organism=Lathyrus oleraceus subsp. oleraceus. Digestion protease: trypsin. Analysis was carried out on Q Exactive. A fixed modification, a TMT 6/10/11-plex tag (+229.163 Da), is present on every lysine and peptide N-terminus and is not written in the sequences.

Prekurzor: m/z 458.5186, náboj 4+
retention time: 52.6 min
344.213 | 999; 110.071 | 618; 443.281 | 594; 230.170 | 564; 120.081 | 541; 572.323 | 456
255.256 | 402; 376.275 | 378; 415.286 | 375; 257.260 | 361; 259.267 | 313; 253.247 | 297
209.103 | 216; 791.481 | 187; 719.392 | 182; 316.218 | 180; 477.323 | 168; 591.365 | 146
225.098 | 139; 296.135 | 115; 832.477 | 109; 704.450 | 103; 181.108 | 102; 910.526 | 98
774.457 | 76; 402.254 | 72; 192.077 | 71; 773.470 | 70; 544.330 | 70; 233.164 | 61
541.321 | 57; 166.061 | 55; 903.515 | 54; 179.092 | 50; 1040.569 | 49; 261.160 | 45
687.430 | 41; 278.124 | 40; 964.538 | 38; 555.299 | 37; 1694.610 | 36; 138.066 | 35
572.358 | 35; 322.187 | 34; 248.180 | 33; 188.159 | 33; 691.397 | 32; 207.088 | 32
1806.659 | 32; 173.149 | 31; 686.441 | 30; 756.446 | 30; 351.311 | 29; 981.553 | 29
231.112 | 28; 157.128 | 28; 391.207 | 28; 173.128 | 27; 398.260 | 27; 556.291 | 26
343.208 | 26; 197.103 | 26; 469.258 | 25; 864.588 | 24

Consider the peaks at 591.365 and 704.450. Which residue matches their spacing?
With a residue mass of 113.084, leucine or isoleucine (L/I) matches the gap of 113.085.

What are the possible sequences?
NVEFLAHSLNTK
Conf.: near certain

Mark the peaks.
376.275 y1; 477.323 y2; 591.365 y3; 704.450 y4; 791.481 y5; 344.213 b1; 443.281 b2; 572.323 b3; 719.392 b4; 832.477 b5; 903.515 b6; 1040.569 b7; 686.441 y4-18; 773.470 y5-18; 774.457 y5-17; 910.526 y6-18; 555.299 b3-17; 316.218 a1; 415.286 a2; 544.330 a3; 691.397 a4; 181.108 AH-28 internal; 197.103 HS-28 internal; 207.088 HS-18 internal; 209.103 AH internal; 225.098 HS internal; 233.164 FL-28 internal; 261.160 FL internal; 278.124 AHS-18 internal; 296.135 AHS internal; 322.187 LAH internal; 469.258 FLAH internal; 110.071 immonium H; 120.081 immonium F; 230.170 whole tag

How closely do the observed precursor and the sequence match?
The m/z should be 458.5174 in theory, so the error is +2.6 ppm.

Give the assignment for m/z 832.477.
It is b5 at m/z 832.477: the first 5 residues (NVEFL), charge 1+.